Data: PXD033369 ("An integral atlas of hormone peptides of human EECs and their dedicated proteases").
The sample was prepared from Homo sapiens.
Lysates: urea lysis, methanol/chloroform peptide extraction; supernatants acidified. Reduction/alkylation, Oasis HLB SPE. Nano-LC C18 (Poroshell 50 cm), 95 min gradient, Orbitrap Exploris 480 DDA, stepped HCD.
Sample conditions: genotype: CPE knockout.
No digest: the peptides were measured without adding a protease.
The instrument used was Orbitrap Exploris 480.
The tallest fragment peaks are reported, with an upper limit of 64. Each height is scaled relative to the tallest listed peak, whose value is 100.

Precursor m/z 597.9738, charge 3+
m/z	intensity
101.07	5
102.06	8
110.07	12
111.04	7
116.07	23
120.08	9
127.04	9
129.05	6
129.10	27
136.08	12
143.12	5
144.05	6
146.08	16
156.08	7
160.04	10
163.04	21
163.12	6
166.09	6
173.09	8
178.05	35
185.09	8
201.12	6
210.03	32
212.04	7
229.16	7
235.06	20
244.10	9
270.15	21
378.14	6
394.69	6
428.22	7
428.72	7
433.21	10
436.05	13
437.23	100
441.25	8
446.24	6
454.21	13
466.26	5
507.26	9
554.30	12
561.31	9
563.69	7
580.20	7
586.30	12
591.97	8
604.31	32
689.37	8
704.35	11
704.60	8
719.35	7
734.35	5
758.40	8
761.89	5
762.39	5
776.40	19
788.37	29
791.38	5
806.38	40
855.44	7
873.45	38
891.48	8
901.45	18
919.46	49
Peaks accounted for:
116.07 → y1
173.09 → y2
270.15 → y3
433.21 → y4
561.31 → y5
689.37 → y6
776.40 → y7
873.45 → y8
437.23 → y8 2+
454.21 → b4
719.35 → b7
806.38 → b8
919.46 → b9
761.89 → b14 2+
855.44 → y8-H2O
428.22 → y8-H2O 2+
428.72 → y8-NH3 2+
788.37 → b8-H2O
394.69 → b8-H2O 2+
901.45 → b9-H2O
591.97 → prec-H2O 3+
185.09 → internal-PS
201.12 → internal-SL
441.25 → internal-PSQK
446.24 → internal-KYPG
466.26 → internal-PPASL
507.26 → internal-SQKY
604.31 → internal-PSQKY
101.07 → Imm-Q
110.07 → Imm-H
136.08 → Imm-Y
762.39 → b14 2+ isotope
Proposed peptide: TNTHPPASLPSQKYPGP [near certain, 99%]
Formula: C80H122N22O25
Matched intensity: 60%
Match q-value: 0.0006
Source protein: Chromogranin-A (CHGA, P10645)
Organism: Homo sapiens